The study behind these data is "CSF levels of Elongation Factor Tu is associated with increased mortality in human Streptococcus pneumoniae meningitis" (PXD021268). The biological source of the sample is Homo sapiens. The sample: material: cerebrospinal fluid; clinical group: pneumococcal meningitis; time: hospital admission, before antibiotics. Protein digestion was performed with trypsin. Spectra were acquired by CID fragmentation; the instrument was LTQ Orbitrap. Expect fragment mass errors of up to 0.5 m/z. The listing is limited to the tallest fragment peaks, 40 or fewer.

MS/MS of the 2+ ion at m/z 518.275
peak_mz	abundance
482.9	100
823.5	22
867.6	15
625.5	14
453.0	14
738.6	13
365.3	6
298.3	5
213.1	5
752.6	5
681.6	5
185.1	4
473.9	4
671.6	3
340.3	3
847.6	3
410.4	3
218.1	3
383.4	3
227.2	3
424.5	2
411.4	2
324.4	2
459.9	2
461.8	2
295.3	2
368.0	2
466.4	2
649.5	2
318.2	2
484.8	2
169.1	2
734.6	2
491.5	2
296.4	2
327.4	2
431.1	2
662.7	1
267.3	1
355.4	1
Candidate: (cam)-EKPKMFAK - outside chance; alternatively EKPK(cam)MFAK - outside chance; alternatively E(cam)KPKMFAK - outside chance; alternatively EKPKM(cam)FAK - outside chance
Positional isomers that this scan does not fully resolve.
Measured neutral mass: 1034.535 Da
Explained peaks under the best match:
218.1 → y2
365.3 → y3
671.6 → b5
298.3 → b2-17